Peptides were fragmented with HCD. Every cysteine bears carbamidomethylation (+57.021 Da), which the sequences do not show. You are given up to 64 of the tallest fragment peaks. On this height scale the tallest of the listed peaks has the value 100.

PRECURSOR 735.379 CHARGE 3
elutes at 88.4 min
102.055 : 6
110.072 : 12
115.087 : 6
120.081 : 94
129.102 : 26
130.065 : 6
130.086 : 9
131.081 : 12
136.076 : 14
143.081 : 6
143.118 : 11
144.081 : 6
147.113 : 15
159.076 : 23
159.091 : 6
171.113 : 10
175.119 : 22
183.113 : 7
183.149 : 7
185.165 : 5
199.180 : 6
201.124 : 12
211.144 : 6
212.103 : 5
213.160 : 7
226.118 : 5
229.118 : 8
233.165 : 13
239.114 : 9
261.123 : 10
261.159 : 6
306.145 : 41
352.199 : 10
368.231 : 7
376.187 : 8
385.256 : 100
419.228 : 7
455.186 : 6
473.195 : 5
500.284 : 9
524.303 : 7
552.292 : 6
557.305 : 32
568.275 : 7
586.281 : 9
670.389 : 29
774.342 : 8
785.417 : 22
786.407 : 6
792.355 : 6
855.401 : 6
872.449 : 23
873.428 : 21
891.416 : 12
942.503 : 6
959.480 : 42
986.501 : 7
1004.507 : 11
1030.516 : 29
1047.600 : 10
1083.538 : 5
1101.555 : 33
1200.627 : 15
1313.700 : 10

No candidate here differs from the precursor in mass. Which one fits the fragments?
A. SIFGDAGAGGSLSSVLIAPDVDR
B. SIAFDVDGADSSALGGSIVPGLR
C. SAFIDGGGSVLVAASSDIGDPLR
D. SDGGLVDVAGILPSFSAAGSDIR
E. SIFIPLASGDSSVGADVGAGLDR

Result: C, SAFIDGGGSVLVAASSDIGDPLR. Matched b and y ions per candidate: 3 for A, 4 for B, 18 for C, 1 for D and 3 for E.

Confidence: near certain
Peak assignments:
* 175.119 = y1
* 385.256 = y3
* 500.284 = y4
* 557.305 = y5
* 670.389 = y6
* 785.417 = y7
* 872.449 = y8
* 959.480 = y9
* 1030.516 = y10
* 1101.555 = y11
* 1200.627 = y12
* 1313.700 = y13
* 159.076 = b2
* 306.145 = b3
* 419.228 = b4
* 792.355 = b9
* 891.416 = b10
* 1004.507 = b11
* 368.231 = y3-NH3
* 1083.538 = y11-H2O
* 774.342 = b9-H2O
* 986.501 = b11-H2O
* 131.081 = a2
* 115.087 = internal-AA-CO
* 143.081 = internal-AA
* 143.118 = internal-VA-CO
* 171.113 = internal-VA
* 183.149 = internal-PL-CO
* 185.165 = internal-VL-CO
* 201.124 = internal-ID-CO
* 211.144 = internal-PL
* 213.160 = internal-VL
* 229.118 = internal-ID
* 233.165 = internal-FI-CO
* 261.159 = internal-FI
* 376.187 = internal-FID
* 120.081 = Imm-F